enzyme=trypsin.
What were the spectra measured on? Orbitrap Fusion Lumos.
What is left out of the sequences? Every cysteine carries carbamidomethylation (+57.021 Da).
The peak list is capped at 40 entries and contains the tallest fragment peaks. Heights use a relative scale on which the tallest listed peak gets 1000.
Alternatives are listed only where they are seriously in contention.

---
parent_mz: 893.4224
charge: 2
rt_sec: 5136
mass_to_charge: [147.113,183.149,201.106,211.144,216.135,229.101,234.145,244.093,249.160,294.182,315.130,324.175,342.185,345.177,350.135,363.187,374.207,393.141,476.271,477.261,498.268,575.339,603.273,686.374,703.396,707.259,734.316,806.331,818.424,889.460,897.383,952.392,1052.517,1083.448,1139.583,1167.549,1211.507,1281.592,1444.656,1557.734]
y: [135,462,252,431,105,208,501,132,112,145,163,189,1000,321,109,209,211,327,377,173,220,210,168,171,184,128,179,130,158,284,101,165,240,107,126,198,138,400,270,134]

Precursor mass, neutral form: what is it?
By the relation M = (m/z − 1.00728) × 2, M is 1784.830 Da.

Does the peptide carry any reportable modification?
The answer is no.

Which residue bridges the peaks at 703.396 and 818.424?
The match is aspartate (D): gap 115.028, residue mass 115.027.

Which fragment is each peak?
147.113 [y1 +K] | 234.145 [y2 +S] | 363.187 [y3 +E] | 476.271 [y4 +L] | 575.339 [y5 +V] | 703.396 [y6 +Q] | 818.424 [y7 +D] | 889.460 [y8 +A] | 1052.517 [y9 +Y] | 1167.549 [y10 +D] | 1281.592 [y11 +N] | 1444.656 [y12 +Y] | 1557.734 [y13 +L] | 229.101 [b2 +MP] | 342.185 [b3 +L] | 734.316 [b6 +YND] | 897.383 [b7 +Y] | 1083.448 [b9 +AD] | 1211.507 [b10 +Q] | 216.135 [y2-H2O] | 345.177 [y3-H2O] | 686.374 [y6-NH3] | 324.175 [b3-H2O] | 201.106 [a2] | 183.149 [int PL-CO] | 211.144 [int PL] | 244.093 [int DQ] | 315.130 [int ADQ] | 350.135 [int DYA] | 374.207 [int PLY] | 393.141 [int YND] | 603.273 [int PLYND]

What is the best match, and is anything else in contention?
MPLYNDYADQVLESK (confidence 99%)

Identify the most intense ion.
The peak at m/z 342.185 belongs to b3, i.e. the first 3 residues (MPL), charge 1+.

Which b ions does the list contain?
b2, b3, b6, b7, b9 and b10.